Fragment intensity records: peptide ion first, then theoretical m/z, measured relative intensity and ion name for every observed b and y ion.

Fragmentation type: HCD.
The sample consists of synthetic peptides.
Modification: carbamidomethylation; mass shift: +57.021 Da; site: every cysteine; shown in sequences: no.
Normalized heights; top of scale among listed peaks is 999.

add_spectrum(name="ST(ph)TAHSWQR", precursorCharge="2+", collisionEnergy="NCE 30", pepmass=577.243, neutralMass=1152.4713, mz=[175.1190, 303.1775, 357.1775, 392.6961, 443.2199, 489.2568, 576.2889, 713.3478, 784.3849, 885.4326], i=[250, 140, 599, 150, 440, 310, 999, 839, 539, 290], ion=["y1", "y2", "y5++", "y6++", "y7++", "y3", "y4", "y5", "y6", "y7"])

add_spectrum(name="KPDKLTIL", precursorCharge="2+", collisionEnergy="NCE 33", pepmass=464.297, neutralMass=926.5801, mz=[132.1019, 226.1550, 245.1860, 341.1819, 398.7500, 400.2498, 469.2769, 582.3610, 587.4127, 683.4086, 702.4396, 796.4927, 799.4924], i=[999, 337, 404, 696, 202, 101, 157, 314, 191, 483, 157, 247, 954], ion=["y1", "b2", "y2", "b3", "b7++", "y7++", "b4", "b5", "y5", "b6", "y6", "b7", "y7"])

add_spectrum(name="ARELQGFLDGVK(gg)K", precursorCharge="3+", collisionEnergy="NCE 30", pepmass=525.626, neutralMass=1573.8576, mz=[147.1128, 228.1455, 244.6632, 273.1739, 299.6690, 328.1797, 330.6874, 357.1881, 387.2294, 389.2507, 401.7140, 458.2560, 460.7636, 470.2722, 488.3191, 545.3406, 598.3307, 655.3522, 660.3675, 674.3670, 773.4516, 802.4206, 915.5047, 920.5200, 977.5414, 1030.5316, 1087.5531], i=[60, 10, 10, 10, 30, 80, 30, 30, 80, 260, 130, 20, 20, 130, 110, 460, 230, 719, 999, 30, 410, 719, 50, 40, 60, 20, 20], ion=["y1", "b2", "y3++", "y4++", "b5++", "b6++", "y5++", "b3", "y6++", "y2", "b7++", "b8++", "y7++", "b4", "y3", "y4", "b5", "b6", "y5", "y11++", "y6", "b7", "b8", "y7", "y8", "b9", "b10"])

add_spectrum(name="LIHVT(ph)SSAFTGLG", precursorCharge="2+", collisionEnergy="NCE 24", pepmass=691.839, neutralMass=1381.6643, mz=[189.1234, 246.1448, 347.1925, 569.2706, 597.7814, 654.3234, 889.4179, 1036.4863, 1137.5341, 1194.5554], i=[230, 120, 200, 110, 380, 150, 170, 360, 130, 999], ion=["y2", "y3", "y4", "b10++", "b11++", "b12++", "b8", "b9", "b10", "b11"])

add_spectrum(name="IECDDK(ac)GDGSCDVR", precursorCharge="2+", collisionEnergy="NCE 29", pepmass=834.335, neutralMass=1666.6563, mz=[175.1190, 243.1339, 274.1874, 389.2143, 403.1646, 549.2449, 633.2184, 636.2770, 693.2985, 713.2721, 808.3254, 865.3469, 1035.4524, 1150.4794, 1265.5062, 1425.5369], i=[140, 180, 380, 80, 100, 100, 30, 50, 460, 230, 230, 999, 290, 220, 240, 250], ion=["y1", "b2", "y2", "y3", "b3", "y4", "b5", "y5", "y6", "y12++", "y7", "y8", "y9", "y10", "y11", "y12"])